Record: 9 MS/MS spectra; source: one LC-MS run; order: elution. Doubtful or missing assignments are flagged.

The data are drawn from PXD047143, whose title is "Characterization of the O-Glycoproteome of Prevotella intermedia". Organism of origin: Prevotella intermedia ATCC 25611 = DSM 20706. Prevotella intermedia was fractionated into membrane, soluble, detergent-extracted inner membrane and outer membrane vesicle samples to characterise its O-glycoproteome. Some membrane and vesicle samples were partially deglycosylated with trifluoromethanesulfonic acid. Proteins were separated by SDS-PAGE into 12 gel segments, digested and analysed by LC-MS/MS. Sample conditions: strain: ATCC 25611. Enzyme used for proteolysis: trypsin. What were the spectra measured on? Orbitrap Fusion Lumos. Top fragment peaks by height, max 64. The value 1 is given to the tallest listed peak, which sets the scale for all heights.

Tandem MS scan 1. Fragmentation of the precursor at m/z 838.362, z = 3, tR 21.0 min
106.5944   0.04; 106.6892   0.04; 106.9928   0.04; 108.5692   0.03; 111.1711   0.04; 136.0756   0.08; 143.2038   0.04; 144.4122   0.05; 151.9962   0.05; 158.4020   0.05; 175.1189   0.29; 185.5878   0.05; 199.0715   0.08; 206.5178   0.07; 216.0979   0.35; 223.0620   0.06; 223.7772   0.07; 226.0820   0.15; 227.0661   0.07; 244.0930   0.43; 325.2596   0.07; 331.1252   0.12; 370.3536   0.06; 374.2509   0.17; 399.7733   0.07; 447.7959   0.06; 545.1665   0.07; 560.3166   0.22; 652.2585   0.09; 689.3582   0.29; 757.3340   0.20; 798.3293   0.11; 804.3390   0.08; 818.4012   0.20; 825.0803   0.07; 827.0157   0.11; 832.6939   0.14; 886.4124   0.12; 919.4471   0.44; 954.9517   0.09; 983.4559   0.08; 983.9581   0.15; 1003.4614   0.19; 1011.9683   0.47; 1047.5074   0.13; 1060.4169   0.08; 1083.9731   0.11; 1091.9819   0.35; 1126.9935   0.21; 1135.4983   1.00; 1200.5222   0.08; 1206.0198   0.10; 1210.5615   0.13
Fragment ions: {"y1": 175.12, "y3": 374.25, "y5": 560.32, "y6": 689.36, "y7": 818.40, "y8": 919.45, "y9": 1047.51, "y10": 1210.56, "y14++": 886.41, "y15++": 954.95, "y16++": 983.46, "y17++": 1011.97, "y18++": 1091.98, "y19++": 1135.50, "y19+++": 757.33, "b2": 244.09, "b3": 331.13, "b11++": 652.26, "y17-NH3++": 1003.46, "y19-NH3++": 1126.99, "b2-H2O": 226.08, "b2-NH3": 227.07, "a2": 216.10, "parent-NH3+++": 832.69, "Imm-Y": 136.08, "y16++ isotope": 983.96}
Best hit: NESC(cam)GGHFREEYQTEEGEAKR [firm]
Chemical formula: C102H153N33O40S | Calculated monoisotopic mass: 2512.0673 Da | Cleavages seen: 14 of 20 | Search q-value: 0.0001 | Measured neutral mass: 2512.064 Da | Residues whose order the peaks leave open: N1-E2, F8-E11, G17-E18, A19-K20

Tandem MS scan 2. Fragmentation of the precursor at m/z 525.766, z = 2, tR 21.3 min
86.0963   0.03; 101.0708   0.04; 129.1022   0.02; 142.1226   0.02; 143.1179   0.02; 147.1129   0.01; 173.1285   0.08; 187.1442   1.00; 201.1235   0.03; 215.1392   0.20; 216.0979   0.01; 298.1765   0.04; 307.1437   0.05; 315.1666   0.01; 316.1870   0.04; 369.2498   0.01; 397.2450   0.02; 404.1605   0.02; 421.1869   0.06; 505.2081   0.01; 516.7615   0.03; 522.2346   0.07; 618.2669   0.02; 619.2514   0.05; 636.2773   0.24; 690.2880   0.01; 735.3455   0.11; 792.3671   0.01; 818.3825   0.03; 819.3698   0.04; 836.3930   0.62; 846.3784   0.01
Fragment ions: {"y1": 147.11, "y2": 307.14, "y3": 421.19, "y4": 522.23, "y5": 636.28, "y6": 735.35, "y7": 836.39, "b2": 215.14, "b3": 316.19, "y1-H2O": 129.10, "y3-NH3": 404.16, "y4-NH3": 505.21, "y5-H2O": 618.27, "y5-NH3": 619.25, "y7-H2O": 818.38, "y7-NH3": 819.37, "b3-H2O": 298.18, "b4-H2O": 397.25, "a2": 187.14, "parent-H2O++": 516.76, "int TV-CO": 173.13, "int TV": 201.12, "int NT": 216.10, "int TVN": 315.17, "Imm-L/I": 86.10}
Best hit: TITVNTNC(cam)K [firm]
Chemical formula: C42H75N13O16S | Calculated monoisotopic mass: 1049.5175 Da | Cleavages seen: 7 of 8 | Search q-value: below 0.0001 | Measured neutral mass: 1049.517 Da | Residues whose order the peaks leave open: T1-I2

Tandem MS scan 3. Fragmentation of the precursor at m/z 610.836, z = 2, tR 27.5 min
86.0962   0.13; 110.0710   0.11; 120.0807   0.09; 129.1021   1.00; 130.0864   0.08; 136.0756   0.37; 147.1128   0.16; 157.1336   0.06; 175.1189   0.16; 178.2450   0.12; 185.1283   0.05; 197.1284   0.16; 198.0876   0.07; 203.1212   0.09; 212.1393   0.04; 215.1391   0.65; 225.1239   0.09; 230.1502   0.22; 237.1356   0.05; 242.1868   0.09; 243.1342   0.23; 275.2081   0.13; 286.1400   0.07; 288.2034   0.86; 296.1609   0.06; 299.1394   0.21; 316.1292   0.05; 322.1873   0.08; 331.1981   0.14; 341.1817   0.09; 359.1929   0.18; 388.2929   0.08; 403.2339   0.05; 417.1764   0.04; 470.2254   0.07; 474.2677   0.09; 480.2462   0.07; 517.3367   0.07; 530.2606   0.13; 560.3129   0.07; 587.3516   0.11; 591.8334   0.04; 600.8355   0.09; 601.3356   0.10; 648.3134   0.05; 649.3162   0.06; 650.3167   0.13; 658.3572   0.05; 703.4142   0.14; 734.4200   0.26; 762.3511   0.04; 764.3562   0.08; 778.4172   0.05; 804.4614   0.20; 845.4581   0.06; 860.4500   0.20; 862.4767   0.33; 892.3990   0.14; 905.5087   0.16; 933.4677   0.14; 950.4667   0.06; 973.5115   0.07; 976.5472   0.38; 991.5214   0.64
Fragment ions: {"y1": 175.12, "y2": 288.20, "y3": 403.23, "y4": 474.27, "y5": 587.35, "y6": 734.42, "y7": 862.48, "y8": 991.52, "y9++": 560.31, "b2": 230.15, "b3": 359.19, "b8": 933.47, "y7-NH3": 845.46, "y8-H2O": 973.51, "b2-H2O": 212.14, "b3-H2O": 341.18, "b4-NH3": 470.23, "a3": 331.20, "Imm-L/I": 86.10, "Imm-F": 120.08}
Best hit: TKEQFIADIR [firm]
Chemical formula: C54H89N15O17 | Calculated monoisotopic mass: 1219.6561 Da | Cleavages seen: 9 of 9 | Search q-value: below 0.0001 | Measured neutral mass: 1219.657 Da | Residues whose order the peaks leave open: none
Further peaks fit a co-eluting peptide: EIATTWEIKK/2 at m/z 609.84, with y1 147.11, b2 243.13, y2 275.21, y3 388.29, y4 517.34, y5 703.41, y6 804.46, y7 905.51, y8 976.55

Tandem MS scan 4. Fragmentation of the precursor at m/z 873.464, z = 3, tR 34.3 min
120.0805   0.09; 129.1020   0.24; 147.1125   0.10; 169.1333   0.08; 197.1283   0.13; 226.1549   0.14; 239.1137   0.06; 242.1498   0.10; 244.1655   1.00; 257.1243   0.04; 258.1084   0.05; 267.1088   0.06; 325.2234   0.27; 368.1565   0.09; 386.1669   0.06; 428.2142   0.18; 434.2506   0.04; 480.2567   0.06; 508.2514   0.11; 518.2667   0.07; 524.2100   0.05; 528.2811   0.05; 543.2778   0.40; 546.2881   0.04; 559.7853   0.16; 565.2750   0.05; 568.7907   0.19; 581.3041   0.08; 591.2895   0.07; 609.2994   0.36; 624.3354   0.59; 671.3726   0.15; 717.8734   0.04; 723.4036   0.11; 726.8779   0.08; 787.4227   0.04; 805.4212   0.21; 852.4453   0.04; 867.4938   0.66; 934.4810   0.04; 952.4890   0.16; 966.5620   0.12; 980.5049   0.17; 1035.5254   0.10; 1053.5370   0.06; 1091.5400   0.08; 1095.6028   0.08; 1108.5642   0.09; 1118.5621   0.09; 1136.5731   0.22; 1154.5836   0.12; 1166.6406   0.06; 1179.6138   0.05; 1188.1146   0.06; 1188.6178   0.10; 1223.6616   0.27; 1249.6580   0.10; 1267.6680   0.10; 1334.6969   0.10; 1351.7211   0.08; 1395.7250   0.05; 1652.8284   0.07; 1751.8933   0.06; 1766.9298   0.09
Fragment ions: {"y1": 147.11, "y2": 244.17, "y5": 543.28, "y6": 671.37, "y8": 867.49, "y8++": 434.25, "y9": 966.56, "y10": 1095.60, "y11": 1166.64, "y12": 1223.66, "y13": 1351.72, "b2": 242.15, "b4": 508.25, "b5": 609.30, "b7": 805.42, "b8": 952.49, "b9": 1053.54, "b10": 1154.58, "b11": 1267.67, "b12": 1395.73, "b13++": 726.88, "b15": 1652.83, "b16": 1751.89, "b22++": 1188.11, "y1-H2O": 129.10, "y2-H2O": 226.15, "y4-H2O": 428.21, "y13-NH3": 1334.70, "b5-H2O": 591.29, "b8-H2O": 934.48, "b9-H2O": 1035.53, "b9-H2O++": 518.27, "b10-H2O": 1136.57, "b10-H2O++": 568.79, "b11-H2O": 1249.66, "b13-H2O++": 717.87, "a4": 480.26, "a5": 581.30, "int PV-CO": 169.13, "int PV": 197.13, "int HT": 239.11, "int QGA": 257.12, "int QE": 258.11, "int EH": 267.11, "int PVK": 325.22, "int EHT": 368.16, "int QGAE": 386.17, "int PVFTT": 546.29, "int PVKPSD": 624.34, "Imm-F": 120.08, "b22++ isotope": 1188.62}
Best hit: LQEHTPVFTTIQGAEVPVKPSDPK [firm]
Chemical formula: C118H188N30O37 | Calculated monoisotopic mass: 2617.3752 Da | Cleavages seen: 17 of 23 | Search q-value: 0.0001 | Measured neutral mass: 2617.370 Da | Residues whose order the peaks leave open: L1-Q2, E3-H4, P6-V7, P17-V18, P20-D22

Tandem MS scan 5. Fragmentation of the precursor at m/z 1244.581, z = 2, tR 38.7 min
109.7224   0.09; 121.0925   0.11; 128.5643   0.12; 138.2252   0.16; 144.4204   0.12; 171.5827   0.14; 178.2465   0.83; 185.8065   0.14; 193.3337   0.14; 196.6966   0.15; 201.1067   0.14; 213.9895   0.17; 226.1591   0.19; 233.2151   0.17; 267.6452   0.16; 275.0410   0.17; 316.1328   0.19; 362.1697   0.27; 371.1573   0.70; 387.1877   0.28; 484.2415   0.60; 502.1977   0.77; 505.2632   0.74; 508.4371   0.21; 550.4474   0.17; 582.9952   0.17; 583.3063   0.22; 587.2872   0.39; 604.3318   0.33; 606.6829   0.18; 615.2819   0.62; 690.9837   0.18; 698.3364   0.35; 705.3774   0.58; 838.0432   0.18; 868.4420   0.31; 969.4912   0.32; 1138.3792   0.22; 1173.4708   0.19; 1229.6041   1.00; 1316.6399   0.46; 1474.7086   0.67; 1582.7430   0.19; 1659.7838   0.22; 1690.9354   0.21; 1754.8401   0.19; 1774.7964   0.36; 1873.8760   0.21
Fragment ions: {"y4": 505.26, "y5": 604.33, "y6": 705.38, "y7": 868.44, "y8": 969.49, "y10": 1229.60, "y11": 1316.64, "y13": 1474.71, "y15": 1659.78, "y17": 1873.88, "b3": 316.13, "b5": 502.20, "b6": 615.28, "y3-NH3": 387.19, "a2": 201.11, "a6": 587.29, "int PYT": 362.17, "int PSGE": 371.16, "int PSGEI": 484.24, "int PSGEIV": 583.31}
Best hit: MPSGEIVDNAGTSPYTYTVTQEK [firm]
Chemical formula: C107H166N26O40S | Calculated monoisotopic mass: 2487.1475 Da | Cleavages seen: 12 of 22 | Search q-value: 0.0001 | Measured neutral mass: 2487.147 Da | Residues whose order the peaks leave open: M1-S3, G4-E5, V7-D8, N9-A10, G11-T12, P14-Y15, T20-K23

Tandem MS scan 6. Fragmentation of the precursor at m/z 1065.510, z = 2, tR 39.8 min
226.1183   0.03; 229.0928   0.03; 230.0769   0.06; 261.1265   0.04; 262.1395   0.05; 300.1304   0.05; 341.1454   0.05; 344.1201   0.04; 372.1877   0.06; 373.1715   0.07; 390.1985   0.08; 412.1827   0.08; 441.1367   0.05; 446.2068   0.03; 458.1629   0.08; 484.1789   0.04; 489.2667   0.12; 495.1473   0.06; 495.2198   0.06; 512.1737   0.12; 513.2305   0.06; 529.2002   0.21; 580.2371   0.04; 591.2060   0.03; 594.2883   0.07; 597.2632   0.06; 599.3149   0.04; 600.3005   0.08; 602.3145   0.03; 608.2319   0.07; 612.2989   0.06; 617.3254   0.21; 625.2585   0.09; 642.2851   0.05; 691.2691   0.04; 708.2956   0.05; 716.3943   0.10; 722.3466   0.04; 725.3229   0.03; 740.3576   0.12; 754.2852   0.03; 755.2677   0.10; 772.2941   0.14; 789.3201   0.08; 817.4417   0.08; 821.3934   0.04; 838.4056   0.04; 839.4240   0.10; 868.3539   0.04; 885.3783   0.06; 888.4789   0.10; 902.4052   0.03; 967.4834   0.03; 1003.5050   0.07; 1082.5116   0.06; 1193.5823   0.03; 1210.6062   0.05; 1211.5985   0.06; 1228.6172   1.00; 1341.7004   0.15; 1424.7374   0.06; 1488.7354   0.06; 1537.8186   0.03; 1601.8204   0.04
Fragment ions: {"y2": 262.14, "y3": 390.20, "y4": 489.27, "y5": 617.33, "y6": 716.39, "y7": 817.44, "y8": 888.48, "y9": 1003.51, "y11": 1228.62, "y12": 1341.70, "y13": 1488.74, "y14": 1601.82, "b2": 230.08, "b3": 344.12, "b4": 458.16, "b5": 529.20, "b6": 642.29, "b7": 789.32, "b8": 902.41, "y3-H2O": 372.19, "y3-NH3": 373.17, "y5-H2O": 599.31, "y5-NH3": 600.30, "y11-H2O": 1210.61, "y11-NH3": 1211.60, "y13-CH4SO": 1424.74, "y14-CH4SO": 1537.82, "b4-NH3": 441.14, "b5-NH3": 512.17, "b6-NH3": 625.26, "b7-CH4SO": 725.32, "b7-NH3": 772.29, "b8-CH4SO": 838.41, "b8-NH3": 885.38, "int PQ": 226.12, "int NN": 229.09, "int LM(ox)": 261.13, "int NNA": 300.13, "int PQD": 341.15, "int PQDA": 412.18, "int NALM(ox)": 446.21, "int PQDAT": 513.23, "int PQDATV": 612.30}
Best hit: NDNNALM(ox)IPQDATVQVQDK [firm]
Chemical formula: C87H144N26O34S | Calculated monoisotopic mass: 2129.0059 Da | Cleavages seen: 15 of 18 | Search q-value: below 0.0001 | Measured neutral mass: 2129.005 Da | Residues whose order the peaks leave open: N1-D2, P9-Q10, D18-K19

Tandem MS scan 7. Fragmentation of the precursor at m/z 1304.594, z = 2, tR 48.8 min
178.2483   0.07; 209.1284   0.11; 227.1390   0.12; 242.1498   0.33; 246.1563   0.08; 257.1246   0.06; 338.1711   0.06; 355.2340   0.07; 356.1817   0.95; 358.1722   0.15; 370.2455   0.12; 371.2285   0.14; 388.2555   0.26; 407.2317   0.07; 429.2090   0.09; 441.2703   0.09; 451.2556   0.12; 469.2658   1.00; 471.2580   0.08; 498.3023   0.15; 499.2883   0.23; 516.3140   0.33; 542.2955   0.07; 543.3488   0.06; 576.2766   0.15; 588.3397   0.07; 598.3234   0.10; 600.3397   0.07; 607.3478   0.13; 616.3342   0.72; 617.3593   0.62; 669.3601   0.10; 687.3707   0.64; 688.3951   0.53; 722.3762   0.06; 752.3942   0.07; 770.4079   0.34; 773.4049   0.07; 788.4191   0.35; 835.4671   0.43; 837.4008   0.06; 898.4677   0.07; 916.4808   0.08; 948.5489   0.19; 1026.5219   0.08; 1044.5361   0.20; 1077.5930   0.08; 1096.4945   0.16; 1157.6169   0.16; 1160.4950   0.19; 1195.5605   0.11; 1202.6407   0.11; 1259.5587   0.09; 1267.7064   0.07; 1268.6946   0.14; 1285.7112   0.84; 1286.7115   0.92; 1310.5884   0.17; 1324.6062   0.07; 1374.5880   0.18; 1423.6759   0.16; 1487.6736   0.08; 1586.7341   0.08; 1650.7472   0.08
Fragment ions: {"y3": 407.23, "y5": 607.35, "y6": 722.38, "y7": 837.40, "y9": 1160.50, "y10": 1259.56, "y11": 1374.59, "y12": 1487.67, "y13": 1650.75, "b2": 242.15, "b3": 355.23, "y5-CH4SO": 543.35, "y7-CH4SO": 773.40, "y9-CH4SO": 1096.49, "y10-CH4SO": 1195.56, "y11-CH4SO": 1310.59, "y12-CH4SO": 1423.68, "y13-CH4SO": 1586.73}
Best hit: IQLSDASNEYIDVC(cam)YDDSLM(ox)LK [good]
Chemical formula: C111H174N26O42S2 | Calculated monoisotopic mass: 2607.1720 Da | Cleavages seen: 11 of 21 | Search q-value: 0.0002 | Measured neutral mass: 2607.173 Da | Residues whose order the peaks leave open: I1-Q2, S4-E9, C14-Y15, S18-L19, M20-K22

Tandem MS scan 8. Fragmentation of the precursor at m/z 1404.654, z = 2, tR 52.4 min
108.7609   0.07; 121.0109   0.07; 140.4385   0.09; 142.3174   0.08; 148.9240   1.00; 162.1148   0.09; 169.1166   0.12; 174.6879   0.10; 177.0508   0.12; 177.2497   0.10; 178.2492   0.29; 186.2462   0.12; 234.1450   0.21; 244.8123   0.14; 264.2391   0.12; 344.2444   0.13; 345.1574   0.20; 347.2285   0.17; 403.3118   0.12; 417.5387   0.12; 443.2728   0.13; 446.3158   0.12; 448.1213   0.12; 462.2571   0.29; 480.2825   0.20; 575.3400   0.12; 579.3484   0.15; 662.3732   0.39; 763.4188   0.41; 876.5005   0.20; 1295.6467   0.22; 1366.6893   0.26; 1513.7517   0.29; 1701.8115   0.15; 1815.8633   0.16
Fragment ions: {"y2": 234.15, "y3": 347.23, "y4": 462.26, "y5": 575.34, "y6": 662.37, "y7": 763.42, "y8": 876.50, "y12": 1295.65, "y13": 1366.69, "y14": 1513.75, "y16": 1701.81, "y17": 1815.86, "b3-H2O": 345.16}
Best hit: FNTANVTNMNGMFASC(cam)TALTSLDLSK [good]
Chemical formula: C118H190N32O41S3 | Calculated monoisotopic mass: 2807.2928 Da | Cleavages seen: 12 of 25 | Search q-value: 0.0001 | Measured neutral mass: 2807.293 Da | Residues whose order the peaks leave open: F1-M9, G11-M12, S15-A18, S25-K26

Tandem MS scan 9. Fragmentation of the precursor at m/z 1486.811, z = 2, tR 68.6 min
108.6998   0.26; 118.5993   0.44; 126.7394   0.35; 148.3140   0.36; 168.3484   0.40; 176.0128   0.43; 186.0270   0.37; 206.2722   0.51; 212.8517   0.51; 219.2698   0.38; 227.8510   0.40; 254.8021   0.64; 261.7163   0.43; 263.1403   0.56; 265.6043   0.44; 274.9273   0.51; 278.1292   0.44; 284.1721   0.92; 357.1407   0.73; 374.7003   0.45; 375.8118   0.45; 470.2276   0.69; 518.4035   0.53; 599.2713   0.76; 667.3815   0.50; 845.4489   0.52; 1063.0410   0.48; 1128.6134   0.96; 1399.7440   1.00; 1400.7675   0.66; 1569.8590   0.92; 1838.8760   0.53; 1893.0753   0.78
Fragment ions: {"y2": 284.17, "y10": 1128.61, "y13": 1399.74, "y15": 1569.86, "y18": 1893.08, "b6-NH3": 599.27}
Best hit: QSAESIFAVFPLLAVGITPILGSYVDHK [tentative]
Measured neutral mass: 2971.607 Da